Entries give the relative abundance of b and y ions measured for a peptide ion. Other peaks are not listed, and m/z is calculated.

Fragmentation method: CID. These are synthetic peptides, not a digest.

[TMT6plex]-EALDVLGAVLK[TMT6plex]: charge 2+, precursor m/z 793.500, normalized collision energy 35
358.75 1 y5++
359.21 14 b1+
376.28 25 y1+
430.25 18 b2+
489.36 38 y2+
543.33 18 b3+
588.43 20 y3+
658.36 100 b4+
659.47 28 y4+
716.49 59 y5+
757.43 47 b5+
829.57 43 y6+
870.51 45 b6+
927.53 23 b7+
928.64 66 y7+
998.57 25 b8+
1043.67 28 y8+
1097.64 31 b9+
1156.75 11 y9+
1210.72 17 b10+
1227.79 16 y10+

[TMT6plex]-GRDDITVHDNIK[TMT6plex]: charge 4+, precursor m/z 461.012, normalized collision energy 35
222.15 2 b2++
245.18 2 y2++
279.66 35 b3++
287.19 1 b1+
337.18 28 b4++
359.72 2 y4++
375.21 12 b8+++
376.28 50 y1+
390.23 5 y8+++
413.55 53 b9+++
428.25 8 y5++
443.29 6 b2+
444.24 8 b6++
451.56 100 b10+++
466.92 1 y10+++
477.78 1 y6++
489.36 35 y2+
493.78 25 b7++
518.95 3 y11+++
528.31 2 y7++
558.32 3 b3+
562.31 21 b8++
584.85 11 y8++
603.40 13 y3+
619.82 7 b9++
642.36 32 y9++
676.84 7 b10++
699.87 1 y10++
718.43 5 y4+
855.49 2 y5+

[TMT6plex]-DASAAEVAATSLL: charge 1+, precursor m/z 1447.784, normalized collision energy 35
416.23 3 b2+
503.27 10 b3+
574.30 19 b4+
645.34 29 b5+
774.38 88 b6+
873.45 96 b7+
874.49 6 y9+
944.49 100 b8+
945.53 5 y10+
1015.53 90 b9+
1116.57 60 b10+
1203.61 19 b11+
1316.69 19 b12+

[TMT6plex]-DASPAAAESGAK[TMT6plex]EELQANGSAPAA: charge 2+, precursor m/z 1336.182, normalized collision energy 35
416.21 5 y5+
503.27 18 b3+
600.32 1 b4+
658.32 1 y8+
671.36 15 b5+
742.39 19 b6+
757.91 6 b12++
786.37 2 y9+
813.43 17 b7+
822.44 10 b13++
886.96 26 b14++
899.46 1 y10+
929.97 2 y17++
942.47 29 b8+
943.50 33 b15++
1007.53 39 b16++
1028.50 1 y11+
1029.51 15 b9+
1043.05 29 b17++
1085.05 2 y21++
1086.53 11 b10+
1100.07 41 b18++
1128.58 25 b19++
1157.56 16 b11+
1164.09 51 y23++
1172.10 51 b20++
1207.61 100 b21++
1256.14 11 b22++
1291.66 22 b23++
1514.82 20 b12+
1585.84 3 y14+
1642.86 7 y15+
1643.86 16 b13+
1729.89 11 y16+
1772.91 14 b14+
1858.93 6 y17+
1885.99 12 b15+
1929.97 6 y18+

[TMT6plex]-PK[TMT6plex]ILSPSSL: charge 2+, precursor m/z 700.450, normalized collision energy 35
219.13 2 y2+
306.17 1 y3+
403.22 23 y4+
455.83 58 b4++
490.25 25 y5+
499.34 100 b5++
547.87 5 b6++
591.39 41 b7++
603.33 1 y6+
634.90 78 b8++
684.48 11 b2+
797.56 19 b3+
910.65 39 b4+
997.68 63 b5+
1073.68 2 y8+
1181.77 1 b7+

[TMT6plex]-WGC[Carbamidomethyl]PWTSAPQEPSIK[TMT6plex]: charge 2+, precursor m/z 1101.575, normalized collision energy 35
376.28 16 y1+
416.25 7 b1+
473.27 5 b2+
489.36 7 y2+
576.39 3 y3+
633.30 26 b3+
673.44 86 y4+
730.35 2 b4+
785.43 3 y12++
802.49 9 y5+
916.43 18 b5+
930.55 3 y6+
1017.48 21 b6+
1027.60 100 y7+
1104.51 13 b7+
1175.55 64 b8+
1185.67 19 y9+
1286.72 14 y10+
1400.66 10 b10+
1472.79 2 y11+
1529.70 47 b11+
1569.85 24 y12+
1713.79 3 b13+
1729.88 1 y13+
1786.90 6 y14+
1826.87 8 b14+

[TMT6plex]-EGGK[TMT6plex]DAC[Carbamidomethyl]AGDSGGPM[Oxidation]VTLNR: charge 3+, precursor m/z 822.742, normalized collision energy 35
473.26 55 b3+
588.81 5 b7++
624.33 10 b8++
652.84 5 b9++
710.35 100 b10++
782.38 10 b12++
1047.53 20 y10+
1054.51 5 y19++
1146.55 5 b19++
1521.68 5 y15+

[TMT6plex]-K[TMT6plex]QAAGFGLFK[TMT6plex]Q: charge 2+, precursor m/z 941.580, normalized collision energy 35
504.33 9 y2+
559.84 7 b7++
587.43 17 b1+
616.38 3 b8++
651.40 11 y3+
689.92 3 b9++
715.49 15 b2+
764.49 4 y4+
786.52 15 b3+
821.51 14 y5+
857.56 17 b4+
868.54 100 b10++
914.58 7 b5+
968.58 5 y6+
1025.60 19 y7+
1061.65 12 b6+
1096.64 15 y8+
1118.67 8 b7+
1167.67 12 y9+
1231.76 14 b8+
1295.73 12 y10+
1378.82 13 b9+

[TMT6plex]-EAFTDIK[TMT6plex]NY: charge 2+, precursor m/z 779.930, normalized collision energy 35
359.21 18 b1+
430.25 16 b2+
565.31 1 y7++
577.32 16 b3+
632.37 47 b7++
653.38 22 y3+
678.37 8 b4+
689.39 100 b8++
766.47 67 y4+
793.39 70 b5+
881.49 12 y5+
906.48 10 b6+
982.54 16 y6+
1129.61 16 y7+
1200.65 21 y8+
1263.73 1 b7+

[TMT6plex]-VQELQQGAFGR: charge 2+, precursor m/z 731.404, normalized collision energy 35
232.14 5 y2+
329.24 41 b1+
379.21 10 y3+
450.25 7 y4+
457.30 39 b2+
507.27 89 y5+
586.34 89 b3+
635.33 26 y6+
699.42 54 b4+
763.38 26 y7+
827.48 60 b5+
876.47 91 y8+
955.54 34 b6+
1005.51 44 y9+
1012.56 20 b7+
1083.60 44 b8+
1133.57 100 y10+
1230.67 16 b9+
1287.69 15 b10+

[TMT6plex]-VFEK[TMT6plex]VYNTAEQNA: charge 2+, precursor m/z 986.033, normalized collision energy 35
329.24 4 b1+
476.31 2 b2+
532.24 2 y5+
605.35 6 b3+
612.87 6 b6++
669.89 16 b7++
720.42 22 b8++
747.33 5 y7+
755.94 28 b9++
820.46 72 b10++
821.92 2 y12++
884.49 80 b11++
910.39 4 y8+
941.51 100 b12++
962.61 10 b4+
1061.68 16 b5+
1224.74 15 b6+
1338.78 10 b7+
1366.72 4 y10+
1439.83 5 b8+
1495.76 2 y11+
1510.87 5 b9+
1639.91 8 b10+
1642.83 4 y12+